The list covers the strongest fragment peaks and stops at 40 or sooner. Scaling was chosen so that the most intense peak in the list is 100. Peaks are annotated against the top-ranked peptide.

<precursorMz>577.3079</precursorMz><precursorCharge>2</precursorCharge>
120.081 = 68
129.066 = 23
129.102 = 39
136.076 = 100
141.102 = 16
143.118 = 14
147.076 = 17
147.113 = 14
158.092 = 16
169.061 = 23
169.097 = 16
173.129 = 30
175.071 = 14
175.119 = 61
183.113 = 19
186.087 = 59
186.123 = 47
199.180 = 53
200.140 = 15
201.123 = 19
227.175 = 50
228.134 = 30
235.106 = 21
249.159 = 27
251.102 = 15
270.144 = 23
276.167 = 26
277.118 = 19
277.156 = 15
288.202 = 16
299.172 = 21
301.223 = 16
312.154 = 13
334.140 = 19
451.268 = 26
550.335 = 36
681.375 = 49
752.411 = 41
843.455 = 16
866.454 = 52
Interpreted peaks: y1+ = 175.119, y2+ = 288.202, y3+ = 451.268, y4+ = 550.335, y5+ = 681.375, y6+ = 752.411, y7+ = 866.454, b2+ = 175.071, y1-NH3+ = 158.092, b3-H2O+ = 270.144, a2+ = 147.076, internal LNA = 299.172, immonium Y = 136.076
Potential peptides:
1. SSLNAMVYIR, 99%
Calculated monoisotopic mass: 1152.5961 Da | Precursor error: +4.4 ppm | Share of listed intensity explained: 40% | Bonds covered: 8 of 9 | Measured neutral mass: 1152.601 Da | Specificity: one end was not made by the enzyme | Stretches of unproven order: none

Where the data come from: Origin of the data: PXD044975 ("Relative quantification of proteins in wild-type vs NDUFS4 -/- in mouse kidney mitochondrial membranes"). Taxon: Mus musculus. Proteolysis was carried out with trypsin. Precursors were fragmented using HCD; instrument: Q Exactive HF.